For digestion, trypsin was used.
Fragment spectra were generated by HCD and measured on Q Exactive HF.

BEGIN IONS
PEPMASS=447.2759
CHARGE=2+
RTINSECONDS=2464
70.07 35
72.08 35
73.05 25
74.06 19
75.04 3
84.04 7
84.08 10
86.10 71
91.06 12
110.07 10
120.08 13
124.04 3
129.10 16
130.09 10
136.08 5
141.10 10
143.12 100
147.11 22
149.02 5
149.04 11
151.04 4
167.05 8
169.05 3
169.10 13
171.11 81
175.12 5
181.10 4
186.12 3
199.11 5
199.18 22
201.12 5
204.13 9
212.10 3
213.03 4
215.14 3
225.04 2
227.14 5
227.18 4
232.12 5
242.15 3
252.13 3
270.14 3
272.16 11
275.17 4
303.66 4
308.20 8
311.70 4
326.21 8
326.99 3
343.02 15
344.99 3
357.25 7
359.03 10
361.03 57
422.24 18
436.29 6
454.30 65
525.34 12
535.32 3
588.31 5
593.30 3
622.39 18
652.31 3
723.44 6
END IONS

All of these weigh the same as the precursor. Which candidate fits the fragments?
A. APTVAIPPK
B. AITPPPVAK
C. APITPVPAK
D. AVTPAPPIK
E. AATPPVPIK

D, namely AVTPAPPIK.

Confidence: 99%
Peak assignments: 143.12 = a2; 171.11 = b2; 86.10 = imm L/I; 454.30 = y4; 72.08 = imm V; 70.07 = imm P; 147.11 = y1; 74.06 = imm T; 422.24 = b5-H2O; 622.39 = y6; 129.10 = y1-H2O; 169.10 = int PA; 525.34 = y5; 272.16 = b3; 130.09 = y1-NH3; 141.10 = int PA-CO; 84.08 = imm K-NH3; 308.20 = int PPI; 357.25 = y3; 436.29 = y4-H2O; 723.44 = y7; 199.11 = int TP; 201.12 = int VT; 311.70 = y6++; 181.10 = int TP-H2O; 252.13 = int TPA-H2O; 270.14 = int TPA